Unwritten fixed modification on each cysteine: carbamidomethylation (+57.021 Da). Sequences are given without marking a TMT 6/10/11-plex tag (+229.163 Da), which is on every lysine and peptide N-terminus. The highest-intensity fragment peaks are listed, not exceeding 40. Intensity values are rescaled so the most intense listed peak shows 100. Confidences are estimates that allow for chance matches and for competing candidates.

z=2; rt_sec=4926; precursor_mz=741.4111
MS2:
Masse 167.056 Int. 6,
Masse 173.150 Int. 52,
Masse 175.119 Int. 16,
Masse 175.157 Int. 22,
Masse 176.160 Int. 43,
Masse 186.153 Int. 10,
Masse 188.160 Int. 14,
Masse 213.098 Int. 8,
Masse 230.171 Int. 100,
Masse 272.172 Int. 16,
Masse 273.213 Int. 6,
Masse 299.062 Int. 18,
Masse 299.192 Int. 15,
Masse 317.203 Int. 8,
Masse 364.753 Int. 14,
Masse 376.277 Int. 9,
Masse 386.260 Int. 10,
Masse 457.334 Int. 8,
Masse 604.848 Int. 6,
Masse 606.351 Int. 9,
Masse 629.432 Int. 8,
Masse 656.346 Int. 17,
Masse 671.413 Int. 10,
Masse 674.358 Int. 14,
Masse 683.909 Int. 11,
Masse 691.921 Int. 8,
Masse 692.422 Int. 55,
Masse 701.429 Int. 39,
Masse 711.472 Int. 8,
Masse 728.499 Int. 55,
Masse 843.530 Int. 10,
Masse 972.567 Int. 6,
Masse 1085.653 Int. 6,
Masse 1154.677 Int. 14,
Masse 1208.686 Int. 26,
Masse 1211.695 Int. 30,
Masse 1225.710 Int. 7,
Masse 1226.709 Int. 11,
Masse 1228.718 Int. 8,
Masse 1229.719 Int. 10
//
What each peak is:
intact tag: 230.171
y4: 728.499
parent-H3PO4 2+: 692.422
b4-H3PO4: 656.346
y1: 175.119
y2: 272.172
y4 2+: 364.753
y5: 843.530
y4-NH3: 711.472
y3: 629.432
y6: 972.567
y7: 1085.653
Best candidate: S[+79.9663]LEDVKPR
Confidence: 99%
Modifications: phosphorylation on S1 | Matched intensity: 42% | Order not shown by the fragments: none

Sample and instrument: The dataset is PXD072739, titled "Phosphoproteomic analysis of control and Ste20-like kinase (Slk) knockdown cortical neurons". The sample comes from Mus musculus. Sample conditions: material: cultured cortical neurons; time: 14-15 days in vitro; medium: Basal Medium Eagle with B-27, FBS, glucose, L-glutamine; extract: phosphopeptide enrichment; mixed conditions: control vector (channels 126-128C) and Slk knockdown shRNA (channels 129N-131). Cleaved with trypsin. Fragment spectra were generated by HCD and measured on Q Exactive.